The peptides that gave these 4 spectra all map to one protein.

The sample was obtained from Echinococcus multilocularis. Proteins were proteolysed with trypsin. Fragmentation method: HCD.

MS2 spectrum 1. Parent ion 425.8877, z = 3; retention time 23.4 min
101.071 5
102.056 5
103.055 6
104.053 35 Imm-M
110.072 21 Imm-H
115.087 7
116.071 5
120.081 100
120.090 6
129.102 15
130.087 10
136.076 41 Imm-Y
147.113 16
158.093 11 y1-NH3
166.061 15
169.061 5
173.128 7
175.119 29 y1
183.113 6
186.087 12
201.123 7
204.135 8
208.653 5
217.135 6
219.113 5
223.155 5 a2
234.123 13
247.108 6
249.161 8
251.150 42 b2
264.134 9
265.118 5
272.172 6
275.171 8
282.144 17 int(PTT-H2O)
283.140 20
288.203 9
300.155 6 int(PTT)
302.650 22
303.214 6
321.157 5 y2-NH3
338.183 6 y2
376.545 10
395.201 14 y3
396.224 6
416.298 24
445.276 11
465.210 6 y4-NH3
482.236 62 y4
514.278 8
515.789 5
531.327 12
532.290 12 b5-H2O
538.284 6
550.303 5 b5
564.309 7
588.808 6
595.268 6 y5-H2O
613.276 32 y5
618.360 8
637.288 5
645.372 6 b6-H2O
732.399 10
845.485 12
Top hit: IHPTTIMSGYR
Confidence: 99%
Probable second peptide in the scan: FPGQLNSDLRK [z=3] - y1 147.113, y2 303.214, y3 416.298, y4 531.327, y5 618.360, y6 732.399, y7 845.485

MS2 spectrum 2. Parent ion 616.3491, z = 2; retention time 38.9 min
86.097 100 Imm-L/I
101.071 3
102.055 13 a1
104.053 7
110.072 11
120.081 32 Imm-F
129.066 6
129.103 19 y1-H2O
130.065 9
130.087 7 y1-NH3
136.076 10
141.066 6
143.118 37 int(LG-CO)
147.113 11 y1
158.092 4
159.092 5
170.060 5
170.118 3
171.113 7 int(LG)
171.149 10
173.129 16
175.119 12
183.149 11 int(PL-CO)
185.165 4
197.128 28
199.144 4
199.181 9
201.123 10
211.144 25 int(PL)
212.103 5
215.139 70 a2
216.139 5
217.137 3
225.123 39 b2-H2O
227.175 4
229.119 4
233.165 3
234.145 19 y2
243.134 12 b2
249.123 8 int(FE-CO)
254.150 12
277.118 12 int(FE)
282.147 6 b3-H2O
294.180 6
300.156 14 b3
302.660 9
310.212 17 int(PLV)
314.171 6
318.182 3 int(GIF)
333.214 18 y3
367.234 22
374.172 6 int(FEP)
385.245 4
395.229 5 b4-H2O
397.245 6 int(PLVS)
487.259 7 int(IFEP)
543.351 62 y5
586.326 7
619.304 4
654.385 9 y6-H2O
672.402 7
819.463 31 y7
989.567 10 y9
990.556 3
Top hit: ELGIFEPLVSK
Confidence: 99%

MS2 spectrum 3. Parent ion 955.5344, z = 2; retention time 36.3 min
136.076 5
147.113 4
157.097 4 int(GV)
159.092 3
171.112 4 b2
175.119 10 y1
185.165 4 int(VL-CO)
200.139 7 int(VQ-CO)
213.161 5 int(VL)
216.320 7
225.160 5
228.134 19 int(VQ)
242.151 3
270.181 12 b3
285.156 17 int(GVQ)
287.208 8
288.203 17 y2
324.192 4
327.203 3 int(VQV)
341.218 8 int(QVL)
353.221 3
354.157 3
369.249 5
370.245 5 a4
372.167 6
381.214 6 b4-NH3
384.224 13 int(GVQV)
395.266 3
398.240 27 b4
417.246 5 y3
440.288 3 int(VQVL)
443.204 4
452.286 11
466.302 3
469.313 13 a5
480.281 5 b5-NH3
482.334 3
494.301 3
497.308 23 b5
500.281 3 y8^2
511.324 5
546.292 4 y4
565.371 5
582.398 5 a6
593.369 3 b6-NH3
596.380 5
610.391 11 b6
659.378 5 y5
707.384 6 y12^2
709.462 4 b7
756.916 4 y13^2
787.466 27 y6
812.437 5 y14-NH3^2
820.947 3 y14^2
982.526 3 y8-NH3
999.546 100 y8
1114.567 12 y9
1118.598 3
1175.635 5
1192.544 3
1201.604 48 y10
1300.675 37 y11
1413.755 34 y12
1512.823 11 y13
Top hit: LGVQVLVSDPDKLEEIR
Confidence: 99%

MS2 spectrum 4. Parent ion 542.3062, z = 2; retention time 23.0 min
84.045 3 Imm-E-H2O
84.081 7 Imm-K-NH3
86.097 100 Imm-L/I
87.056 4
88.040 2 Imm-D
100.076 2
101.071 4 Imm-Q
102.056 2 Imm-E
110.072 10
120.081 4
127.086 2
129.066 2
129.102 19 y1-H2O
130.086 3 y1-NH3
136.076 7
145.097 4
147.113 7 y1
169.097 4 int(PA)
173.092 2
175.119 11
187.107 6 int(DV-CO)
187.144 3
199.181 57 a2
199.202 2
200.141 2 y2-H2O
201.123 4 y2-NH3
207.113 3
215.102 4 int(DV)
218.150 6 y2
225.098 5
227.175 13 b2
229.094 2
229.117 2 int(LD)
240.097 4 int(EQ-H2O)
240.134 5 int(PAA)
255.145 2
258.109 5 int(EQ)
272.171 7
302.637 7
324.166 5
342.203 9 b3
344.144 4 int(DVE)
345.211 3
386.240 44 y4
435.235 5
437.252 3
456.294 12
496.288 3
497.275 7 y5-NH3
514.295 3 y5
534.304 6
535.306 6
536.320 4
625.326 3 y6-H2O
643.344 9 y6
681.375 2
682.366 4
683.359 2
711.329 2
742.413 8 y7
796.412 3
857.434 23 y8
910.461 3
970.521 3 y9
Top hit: LLDVEQPAAK
Confidence: 99%

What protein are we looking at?
T-complex protein 1 subunit alpha (EmuJ_000826700, A0A068YEM2).

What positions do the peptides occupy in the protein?
LLDVEQPAAK (68-77), IHPTTIMSGYR (116-126), LGVQVLVSDPDKLEEIR (252-268), ELGIFEPLVSK (504-514).

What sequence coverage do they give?
49 of its 548 residues (9%).